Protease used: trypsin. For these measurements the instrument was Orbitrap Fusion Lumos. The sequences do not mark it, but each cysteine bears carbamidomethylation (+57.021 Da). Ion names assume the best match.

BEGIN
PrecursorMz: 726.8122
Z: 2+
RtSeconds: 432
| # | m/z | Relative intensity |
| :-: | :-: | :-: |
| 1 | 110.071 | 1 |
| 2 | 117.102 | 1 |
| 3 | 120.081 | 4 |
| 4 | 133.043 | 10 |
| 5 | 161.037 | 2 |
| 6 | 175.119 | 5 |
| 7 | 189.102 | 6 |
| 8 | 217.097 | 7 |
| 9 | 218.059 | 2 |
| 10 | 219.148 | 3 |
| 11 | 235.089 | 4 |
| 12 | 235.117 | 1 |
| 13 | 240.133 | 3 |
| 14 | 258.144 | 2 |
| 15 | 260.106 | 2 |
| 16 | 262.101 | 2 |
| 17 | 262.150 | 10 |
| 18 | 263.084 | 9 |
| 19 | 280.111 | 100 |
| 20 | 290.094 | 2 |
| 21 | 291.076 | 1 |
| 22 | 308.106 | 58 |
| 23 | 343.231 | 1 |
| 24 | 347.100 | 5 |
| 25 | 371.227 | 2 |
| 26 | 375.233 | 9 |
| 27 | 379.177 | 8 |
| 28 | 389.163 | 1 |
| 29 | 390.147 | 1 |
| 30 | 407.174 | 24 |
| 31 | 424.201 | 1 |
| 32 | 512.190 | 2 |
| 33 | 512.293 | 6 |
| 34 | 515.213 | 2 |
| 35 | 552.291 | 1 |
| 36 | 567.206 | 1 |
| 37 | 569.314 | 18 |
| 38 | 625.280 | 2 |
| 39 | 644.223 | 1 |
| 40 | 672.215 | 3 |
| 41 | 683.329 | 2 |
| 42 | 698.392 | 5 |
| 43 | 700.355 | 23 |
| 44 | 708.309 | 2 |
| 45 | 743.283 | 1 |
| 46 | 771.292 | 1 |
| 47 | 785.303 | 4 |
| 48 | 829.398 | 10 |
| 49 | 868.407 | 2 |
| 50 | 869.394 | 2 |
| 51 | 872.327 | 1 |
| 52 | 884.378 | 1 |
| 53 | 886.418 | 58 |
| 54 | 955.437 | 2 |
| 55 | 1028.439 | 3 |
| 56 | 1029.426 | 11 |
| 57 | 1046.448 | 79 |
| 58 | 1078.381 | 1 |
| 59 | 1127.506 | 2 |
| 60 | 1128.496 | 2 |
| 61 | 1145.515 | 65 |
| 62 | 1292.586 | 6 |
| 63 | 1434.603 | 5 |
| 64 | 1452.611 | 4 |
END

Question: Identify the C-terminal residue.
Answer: Arginine, R.

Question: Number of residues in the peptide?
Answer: Its length is 12 residues.

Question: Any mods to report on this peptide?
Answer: No reportable modification.

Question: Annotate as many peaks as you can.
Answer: 175.119 is y1+, 262.150 is y2+, 375.233 is y3+, 512.293 is y4+, 569.314 is y5+, 700.355 is y6+, 829.398 is y7+, 886.418 is y8+, 1046.448 is y9+, 1145.515 is y10+, 1292.586 is y11+, 308.106 is b2+, 407.174 is b3+, 567.206 is b4+, 1078.381 is b9+, 552.291 is y5-NH3+, 683.329 is y6-NH3+, 868.407 is y8-H2O+, 869.394 is y8-NH3+, 1028.439 is y9-H2O+, 1029.426 is y9-NH3+, 515.213 is y9-NH3++, 1127.506 is y10-H2O+, 1128.496 is y10-NH3+, 290.094 is b2-H2O+, 389.163 is b3-H2O+, 133.043 is a1+, 280.111 is a2+, 379.177 is a3+, 1452.611 is prec+, 218.059 is int(CG), 260.106 is int(VC), 347.100 is int(CGE), 110.071 is imm. H, 120.081 is imm. F

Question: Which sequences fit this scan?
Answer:
- CFVCGEMGHLSR [99%]